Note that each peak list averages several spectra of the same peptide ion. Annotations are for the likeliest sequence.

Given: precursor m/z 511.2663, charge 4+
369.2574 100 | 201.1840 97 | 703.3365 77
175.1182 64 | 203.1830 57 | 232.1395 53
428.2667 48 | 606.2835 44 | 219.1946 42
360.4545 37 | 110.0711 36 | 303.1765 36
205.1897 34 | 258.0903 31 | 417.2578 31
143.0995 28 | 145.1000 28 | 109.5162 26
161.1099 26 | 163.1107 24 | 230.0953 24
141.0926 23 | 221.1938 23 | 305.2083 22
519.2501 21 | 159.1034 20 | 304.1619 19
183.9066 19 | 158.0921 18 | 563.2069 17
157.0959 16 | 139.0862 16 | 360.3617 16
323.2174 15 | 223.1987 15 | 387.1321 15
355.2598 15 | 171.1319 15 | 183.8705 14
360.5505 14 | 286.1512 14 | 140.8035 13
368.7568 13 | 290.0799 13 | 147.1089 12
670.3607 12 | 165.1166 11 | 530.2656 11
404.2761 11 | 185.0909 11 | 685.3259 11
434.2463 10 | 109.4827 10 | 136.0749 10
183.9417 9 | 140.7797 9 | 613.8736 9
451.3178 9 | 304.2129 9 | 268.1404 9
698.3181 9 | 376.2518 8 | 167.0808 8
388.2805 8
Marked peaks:
  175.1182 y1 +R
  303.1765 y2 +Q
  519.2501 y4 +SE
  606.2835 y5 +S
  703.3365 y6 +P
  369.2574 b1²⁺ +[iTRAQ8plex]-K[iTRAQ8plex]
  670.3607 b6²⁺
  158.0921 y1-NH3
  286.1512 y2-NH3
  685.3259 y6-H2O
  387.1321 int. PC[Carbamidomethyl]E
  305.2083 cleaved tag
Shortlist: {"[iTRAQ8plex]-K[iTRAQ8plex]PC[Carbamidomethyl]ETDPSSEQR": 0.99}
Modifications: an iTRAQ 8-plex tag on the N-terminus, an iTRAQ 8-plex tag on K1 and carbamidomethylation on C3
Theoretical neutral mass: 2041.0360 Da
Intensity explained: 28%
Protein match: Lipoxygenase 2, chloroplastic (LOX2, P38418)
Order taken from the database: P2-D6, S9-E10

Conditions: Organism of origin: Arabidopsis thaliana. Fragmentation | HCD.